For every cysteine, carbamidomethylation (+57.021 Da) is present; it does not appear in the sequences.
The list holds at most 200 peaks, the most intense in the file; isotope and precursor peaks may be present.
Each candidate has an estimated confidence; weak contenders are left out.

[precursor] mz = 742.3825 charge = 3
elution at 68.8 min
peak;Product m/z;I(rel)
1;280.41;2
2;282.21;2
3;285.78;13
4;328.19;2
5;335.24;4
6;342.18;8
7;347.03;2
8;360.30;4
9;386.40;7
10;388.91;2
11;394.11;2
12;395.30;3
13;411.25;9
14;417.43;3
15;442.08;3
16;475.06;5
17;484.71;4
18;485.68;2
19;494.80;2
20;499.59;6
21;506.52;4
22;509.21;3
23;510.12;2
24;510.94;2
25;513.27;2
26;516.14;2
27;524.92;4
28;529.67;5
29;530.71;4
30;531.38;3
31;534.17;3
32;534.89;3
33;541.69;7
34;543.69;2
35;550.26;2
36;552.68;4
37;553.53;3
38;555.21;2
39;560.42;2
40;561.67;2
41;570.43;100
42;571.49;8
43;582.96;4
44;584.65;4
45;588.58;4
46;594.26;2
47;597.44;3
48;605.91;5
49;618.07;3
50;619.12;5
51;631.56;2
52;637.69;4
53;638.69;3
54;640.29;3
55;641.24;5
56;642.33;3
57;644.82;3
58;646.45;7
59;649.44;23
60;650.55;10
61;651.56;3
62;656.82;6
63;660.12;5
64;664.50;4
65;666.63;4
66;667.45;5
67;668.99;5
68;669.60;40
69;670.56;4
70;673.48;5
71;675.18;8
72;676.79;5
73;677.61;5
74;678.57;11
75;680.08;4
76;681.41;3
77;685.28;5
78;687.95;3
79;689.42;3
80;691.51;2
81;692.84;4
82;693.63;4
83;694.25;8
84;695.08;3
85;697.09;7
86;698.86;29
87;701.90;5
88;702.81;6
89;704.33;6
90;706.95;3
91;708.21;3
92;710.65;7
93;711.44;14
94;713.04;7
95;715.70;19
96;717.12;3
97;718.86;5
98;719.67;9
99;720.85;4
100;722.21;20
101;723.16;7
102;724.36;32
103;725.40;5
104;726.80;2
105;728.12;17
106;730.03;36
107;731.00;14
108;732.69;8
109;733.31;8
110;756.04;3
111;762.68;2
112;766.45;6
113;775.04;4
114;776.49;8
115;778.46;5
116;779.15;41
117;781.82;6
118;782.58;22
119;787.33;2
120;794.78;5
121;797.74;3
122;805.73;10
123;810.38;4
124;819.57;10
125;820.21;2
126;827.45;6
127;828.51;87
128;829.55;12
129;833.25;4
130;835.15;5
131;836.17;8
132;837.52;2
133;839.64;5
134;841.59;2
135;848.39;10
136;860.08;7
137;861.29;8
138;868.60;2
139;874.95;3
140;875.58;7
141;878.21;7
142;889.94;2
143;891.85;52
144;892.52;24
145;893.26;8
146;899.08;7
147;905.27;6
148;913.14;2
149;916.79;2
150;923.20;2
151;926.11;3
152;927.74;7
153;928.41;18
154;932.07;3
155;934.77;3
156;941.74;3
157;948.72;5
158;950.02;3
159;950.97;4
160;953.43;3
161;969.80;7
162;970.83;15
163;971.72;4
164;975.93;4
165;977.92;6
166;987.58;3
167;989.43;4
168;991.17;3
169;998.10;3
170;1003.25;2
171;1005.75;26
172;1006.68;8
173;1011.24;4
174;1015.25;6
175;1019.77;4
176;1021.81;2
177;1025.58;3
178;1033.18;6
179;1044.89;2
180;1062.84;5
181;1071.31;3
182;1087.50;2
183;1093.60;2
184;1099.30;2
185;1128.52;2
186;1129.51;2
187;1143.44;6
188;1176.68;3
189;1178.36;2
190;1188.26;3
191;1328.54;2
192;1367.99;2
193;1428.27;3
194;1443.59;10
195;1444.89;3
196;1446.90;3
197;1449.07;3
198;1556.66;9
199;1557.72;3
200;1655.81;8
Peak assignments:
y4 386.40
y6 570.43
y6++ 285.78
y7 669.60
y8 782.58
y12++ 649.44
y13++ 698.86
b8 928.41
b12 1443.59
b13 1556.66
b13++ 779.15
b14 1655.81
b14++ 828.51
b4-H2O 411.25
b14-H2O++ 819.57
y6 M+1 571.49
y7 M+1 670.56
b13 M+1 1557.72
Proposed peptides: {"DLSIWDVVSQNWIVPSPGGR": 0.99}
Modified residues: none | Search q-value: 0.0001 | Observed mass: 2224.126 Da

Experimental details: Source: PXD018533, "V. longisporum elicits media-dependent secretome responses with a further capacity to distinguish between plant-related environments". The sample comes from Verticillium longisporum. The sample: strain: Vl43; material: culture supernatant (exoproteome); medium: simulated xylem medium; time: 4 days in test medium after 4 days pre-culture. The peptides come from proteins digested with trypsin. Tandem mass spectra were obtained on LTQ Orbitrap Velos by means of CID fragmentation. The fragment scans are low resolution (about ±0.5 m/z).